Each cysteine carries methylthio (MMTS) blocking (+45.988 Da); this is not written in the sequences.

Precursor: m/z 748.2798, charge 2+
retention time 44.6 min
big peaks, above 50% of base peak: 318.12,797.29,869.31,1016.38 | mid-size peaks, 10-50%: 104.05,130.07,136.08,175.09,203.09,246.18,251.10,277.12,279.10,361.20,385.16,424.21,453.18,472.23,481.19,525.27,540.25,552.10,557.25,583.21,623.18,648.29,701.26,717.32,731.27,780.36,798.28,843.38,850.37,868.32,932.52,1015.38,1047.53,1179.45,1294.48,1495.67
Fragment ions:
246.18: y2 +VK
648.29: y6
797.29: y7 +C
868.32: y8 +A
1015.38: y9 +F
203.09: b2 +MA
318.12: b3 +D
175.09: a2
104.05: imm. M
What it could be:
#1 MADYFACGDDDVK	99%
Mods: only the fixed ones | Molecular formula: C62H90N14O23S3 | Error: -1.0 ppm | Intensity explained: 35% | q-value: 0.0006 | Observed mass: 1494.545 Da

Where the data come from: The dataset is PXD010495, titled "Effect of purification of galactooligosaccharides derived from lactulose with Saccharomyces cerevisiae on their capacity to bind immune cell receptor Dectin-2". This sample is of Saccharomyces cerevisiae origin. Digestion was done with trypsin. The mass spectrometer was TripleTOF 5600.